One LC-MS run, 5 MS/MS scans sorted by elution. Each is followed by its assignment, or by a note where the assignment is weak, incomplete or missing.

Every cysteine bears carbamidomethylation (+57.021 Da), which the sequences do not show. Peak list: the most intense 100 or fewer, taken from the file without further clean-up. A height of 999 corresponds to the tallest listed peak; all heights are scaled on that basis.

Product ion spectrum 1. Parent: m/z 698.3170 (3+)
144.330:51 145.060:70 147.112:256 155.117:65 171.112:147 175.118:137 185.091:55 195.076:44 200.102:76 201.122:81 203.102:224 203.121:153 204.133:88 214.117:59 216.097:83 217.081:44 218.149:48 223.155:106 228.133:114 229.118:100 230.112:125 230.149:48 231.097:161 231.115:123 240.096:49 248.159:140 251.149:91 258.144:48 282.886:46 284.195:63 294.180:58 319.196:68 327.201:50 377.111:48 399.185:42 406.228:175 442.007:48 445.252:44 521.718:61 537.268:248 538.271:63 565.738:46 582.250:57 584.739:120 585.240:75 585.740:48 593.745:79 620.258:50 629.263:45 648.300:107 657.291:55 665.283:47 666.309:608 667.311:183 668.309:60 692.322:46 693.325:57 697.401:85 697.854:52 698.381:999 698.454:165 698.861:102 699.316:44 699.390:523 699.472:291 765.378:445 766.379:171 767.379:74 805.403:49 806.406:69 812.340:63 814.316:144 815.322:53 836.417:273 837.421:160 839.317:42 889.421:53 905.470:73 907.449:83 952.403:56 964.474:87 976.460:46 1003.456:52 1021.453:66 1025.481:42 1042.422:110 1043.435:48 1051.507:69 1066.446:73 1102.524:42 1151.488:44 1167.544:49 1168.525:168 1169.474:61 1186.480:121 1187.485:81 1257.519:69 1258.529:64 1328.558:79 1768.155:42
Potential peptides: no peptide assigned

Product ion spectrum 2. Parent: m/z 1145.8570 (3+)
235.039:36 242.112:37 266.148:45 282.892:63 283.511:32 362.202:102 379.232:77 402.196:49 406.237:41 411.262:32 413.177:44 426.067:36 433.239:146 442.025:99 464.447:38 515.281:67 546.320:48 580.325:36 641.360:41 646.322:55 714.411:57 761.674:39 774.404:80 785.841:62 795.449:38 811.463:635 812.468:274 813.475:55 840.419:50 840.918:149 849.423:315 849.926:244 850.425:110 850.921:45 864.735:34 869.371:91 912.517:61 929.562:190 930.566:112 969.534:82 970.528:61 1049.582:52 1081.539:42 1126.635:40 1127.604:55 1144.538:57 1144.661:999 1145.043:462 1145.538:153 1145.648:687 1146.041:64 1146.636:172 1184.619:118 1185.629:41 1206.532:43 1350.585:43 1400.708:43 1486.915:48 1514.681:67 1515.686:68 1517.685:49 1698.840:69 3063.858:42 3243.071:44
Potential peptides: not identified
Seems to contain ions of: TSGGVLSSSSNNDENNSSPGSGNTGGTGTPPAIASQK (3+, m/z 1145.52): 362.202 y3, 402.196 b5, 433.239 y4, 515.281 b6, 714.411 y7, 811.463 y8, 912.517 y9, 969.534 y10, 1127.604 y12, 1184.619 y13

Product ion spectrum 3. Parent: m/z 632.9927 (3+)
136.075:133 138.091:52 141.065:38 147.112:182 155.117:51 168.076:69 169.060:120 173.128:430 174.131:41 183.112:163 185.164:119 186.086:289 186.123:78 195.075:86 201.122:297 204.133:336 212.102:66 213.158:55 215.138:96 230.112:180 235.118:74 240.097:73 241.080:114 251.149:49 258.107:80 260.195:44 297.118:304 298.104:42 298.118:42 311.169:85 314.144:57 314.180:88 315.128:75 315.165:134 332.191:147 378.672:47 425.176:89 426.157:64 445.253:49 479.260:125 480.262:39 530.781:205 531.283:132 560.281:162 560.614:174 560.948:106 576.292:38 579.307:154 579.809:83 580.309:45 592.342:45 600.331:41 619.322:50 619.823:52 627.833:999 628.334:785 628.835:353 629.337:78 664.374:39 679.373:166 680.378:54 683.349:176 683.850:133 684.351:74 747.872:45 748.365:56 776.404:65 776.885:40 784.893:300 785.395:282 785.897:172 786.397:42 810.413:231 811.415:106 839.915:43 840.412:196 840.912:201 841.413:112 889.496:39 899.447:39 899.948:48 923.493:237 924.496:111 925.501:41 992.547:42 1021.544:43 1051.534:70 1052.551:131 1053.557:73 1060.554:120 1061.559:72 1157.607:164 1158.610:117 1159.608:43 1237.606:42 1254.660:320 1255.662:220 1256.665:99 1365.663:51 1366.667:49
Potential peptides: not identified

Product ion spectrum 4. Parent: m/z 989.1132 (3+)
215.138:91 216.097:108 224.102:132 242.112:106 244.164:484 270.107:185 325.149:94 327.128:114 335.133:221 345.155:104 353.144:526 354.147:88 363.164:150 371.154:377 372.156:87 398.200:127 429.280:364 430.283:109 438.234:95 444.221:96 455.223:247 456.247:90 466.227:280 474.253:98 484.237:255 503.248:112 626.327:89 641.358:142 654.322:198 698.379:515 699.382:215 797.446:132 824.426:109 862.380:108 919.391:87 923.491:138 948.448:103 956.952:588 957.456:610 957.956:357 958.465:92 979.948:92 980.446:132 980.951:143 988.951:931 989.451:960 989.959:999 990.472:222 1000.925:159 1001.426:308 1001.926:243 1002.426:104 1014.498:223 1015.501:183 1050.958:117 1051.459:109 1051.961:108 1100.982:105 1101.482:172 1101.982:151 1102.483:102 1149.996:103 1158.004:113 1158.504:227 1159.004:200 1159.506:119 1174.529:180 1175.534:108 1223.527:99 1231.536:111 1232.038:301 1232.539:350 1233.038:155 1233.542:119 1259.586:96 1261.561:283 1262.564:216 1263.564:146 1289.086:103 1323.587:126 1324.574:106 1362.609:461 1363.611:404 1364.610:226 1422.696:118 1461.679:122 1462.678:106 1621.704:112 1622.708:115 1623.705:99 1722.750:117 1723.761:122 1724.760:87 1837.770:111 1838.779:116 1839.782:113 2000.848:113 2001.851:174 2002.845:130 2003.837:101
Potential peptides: no peptide assigned

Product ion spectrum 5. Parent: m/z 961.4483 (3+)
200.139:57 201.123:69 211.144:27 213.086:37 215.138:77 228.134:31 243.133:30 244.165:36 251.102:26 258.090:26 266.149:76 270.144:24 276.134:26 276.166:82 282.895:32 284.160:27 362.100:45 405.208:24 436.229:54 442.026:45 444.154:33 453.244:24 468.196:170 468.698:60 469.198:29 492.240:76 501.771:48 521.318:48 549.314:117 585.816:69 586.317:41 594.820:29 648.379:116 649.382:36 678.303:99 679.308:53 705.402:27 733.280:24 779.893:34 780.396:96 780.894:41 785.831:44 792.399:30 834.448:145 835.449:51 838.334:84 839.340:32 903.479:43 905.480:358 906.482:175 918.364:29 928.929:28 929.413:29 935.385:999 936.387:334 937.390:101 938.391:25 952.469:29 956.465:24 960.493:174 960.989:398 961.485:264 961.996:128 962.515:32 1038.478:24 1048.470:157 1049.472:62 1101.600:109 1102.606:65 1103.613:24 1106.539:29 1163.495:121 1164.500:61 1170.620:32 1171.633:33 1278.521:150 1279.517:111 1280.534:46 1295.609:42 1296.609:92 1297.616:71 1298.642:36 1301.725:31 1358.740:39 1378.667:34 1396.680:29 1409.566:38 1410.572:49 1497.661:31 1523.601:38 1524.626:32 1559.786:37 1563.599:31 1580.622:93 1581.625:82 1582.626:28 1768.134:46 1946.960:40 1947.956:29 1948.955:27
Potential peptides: unknown

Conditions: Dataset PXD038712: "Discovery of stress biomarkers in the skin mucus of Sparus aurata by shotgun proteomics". Organism of origin: Sparus aurata. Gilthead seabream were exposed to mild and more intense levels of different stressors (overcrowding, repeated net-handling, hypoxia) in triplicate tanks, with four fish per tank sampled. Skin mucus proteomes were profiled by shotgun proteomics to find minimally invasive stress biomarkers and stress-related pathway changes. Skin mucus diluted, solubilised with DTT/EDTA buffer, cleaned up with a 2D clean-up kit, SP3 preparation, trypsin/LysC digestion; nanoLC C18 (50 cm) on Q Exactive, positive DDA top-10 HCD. Sample conditions: material: skin mucus; treatment: hypoxia. The sample was digested using trypsin. Instrument for these spectra: Q Exactive.